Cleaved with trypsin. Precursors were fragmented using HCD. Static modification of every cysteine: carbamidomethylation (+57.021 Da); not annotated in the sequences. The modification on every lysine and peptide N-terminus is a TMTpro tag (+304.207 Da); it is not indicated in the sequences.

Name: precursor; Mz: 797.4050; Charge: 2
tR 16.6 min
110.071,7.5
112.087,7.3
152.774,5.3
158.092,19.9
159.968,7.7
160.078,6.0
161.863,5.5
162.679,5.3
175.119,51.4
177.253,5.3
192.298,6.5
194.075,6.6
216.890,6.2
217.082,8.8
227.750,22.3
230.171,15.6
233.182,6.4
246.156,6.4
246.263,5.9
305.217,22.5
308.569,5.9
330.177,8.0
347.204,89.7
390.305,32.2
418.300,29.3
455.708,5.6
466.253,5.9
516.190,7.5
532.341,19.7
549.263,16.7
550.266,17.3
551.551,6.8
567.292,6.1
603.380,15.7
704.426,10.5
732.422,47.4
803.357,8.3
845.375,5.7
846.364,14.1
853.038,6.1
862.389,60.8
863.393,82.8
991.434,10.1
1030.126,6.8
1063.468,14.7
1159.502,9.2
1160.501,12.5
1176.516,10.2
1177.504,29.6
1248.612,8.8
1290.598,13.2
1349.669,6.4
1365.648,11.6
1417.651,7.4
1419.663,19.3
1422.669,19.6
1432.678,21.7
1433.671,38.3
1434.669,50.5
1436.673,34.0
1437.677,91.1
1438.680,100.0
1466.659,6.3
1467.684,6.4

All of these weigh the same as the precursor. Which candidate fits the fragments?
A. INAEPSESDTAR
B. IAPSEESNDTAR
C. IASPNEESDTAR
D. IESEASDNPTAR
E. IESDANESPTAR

INAEPSESDTAR, labeled A.

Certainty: 99%
Peak assignments:
347.204 y3
862.389 y8
175.119 y1
732.422 b4
390.305 a1
418.300 b1
305.217 intact tag
158.092 y1-NH3
532.341 b2
549.263 y5
603.380 b3
704.426 a4
1176.516 y11
991.434 y9
330.177 y3-NH3
112.087 Imm-R-NH3
246.156 y2